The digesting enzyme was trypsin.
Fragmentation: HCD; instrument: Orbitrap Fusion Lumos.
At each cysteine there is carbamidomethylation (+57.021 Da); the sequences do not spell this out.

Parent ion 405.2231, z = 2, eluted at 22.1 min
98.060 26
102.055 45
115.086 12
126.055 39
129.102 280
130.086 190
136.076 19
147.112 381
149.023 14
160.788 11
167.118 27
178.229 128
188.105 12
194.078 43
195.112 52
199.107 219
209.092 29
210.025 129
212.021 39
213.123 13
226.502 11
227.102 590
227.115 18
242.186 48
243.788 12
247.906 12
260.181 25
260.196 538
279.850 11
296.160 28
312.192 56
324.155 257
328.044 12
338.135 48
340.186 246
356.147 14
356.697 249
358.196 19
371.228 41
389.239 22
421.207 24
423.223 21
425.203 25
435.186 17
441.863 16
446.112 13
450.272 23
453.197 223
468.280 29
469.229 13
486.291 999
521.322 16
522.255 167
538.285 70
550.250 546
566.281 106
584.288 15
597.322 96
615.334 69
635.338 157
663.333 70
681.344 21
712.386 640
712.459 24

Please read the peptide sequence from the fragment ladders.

The neutral mass is 808.432 Da for the 2+ precursor at m/z 405.2231.

Stepping through the y ions from the C-terminus, beginning from water plus a proton (19.018):
y1 147.112: +128.094 = K
y2 260.196: +113.084 = L/I
y3 389.239: +129.043 = E
y4 486.291: +97.052 = P
y5 615.334: +129.043 = E
y6 712.386: +97.052 = P
Step from the final y ion to the whole peptide (MH+): 97.05 = P

The b series is read from the N-terminus and starts from a proton (1.007):
b2 195.112: +194.105 = tentatively P + P
b3 324.155: +129.043 = E
b4 421.207: +97.052 = P
b5 550.250: +129.043 = E
b6 663.333: +113.083 = L/I
From: last b ion; to: whole peptide (MH+ - H2O); difference: 128.10 = K

The peptide comes out as PPEPEIK, calculated mass 808.433 Da. Telling L from I takes more than these masses.

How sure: 0.99
Fragment annotation:
102.055  E immonium
129.102  y1-H2O
130.086  y1-NH3
147.112  y1
167.118  a2
195.112  b2
199.107  int(PE-CO)
209.092  int(PE-H2O)
227.102  int(PE)
242.186  y2-H2O
260.196  y2
296.160  a3
324.155  b3
338.135  int(EPE-H2O)
340.186  int(PEI)
356.147  int(EPE)
356.697  y6^2
371.228  y3-H2O
389.239  y3
421.207  b4
453.197  int(PEPE)
468.280  y4-H2O
469.229  int(EPEI)
486.291  y4
522.255  a5
550.250  b5
566.281  int(PEPEI)
597.322  y5-H2O
615.334  y5
635.338  a6
663.333  b6
712.386  y6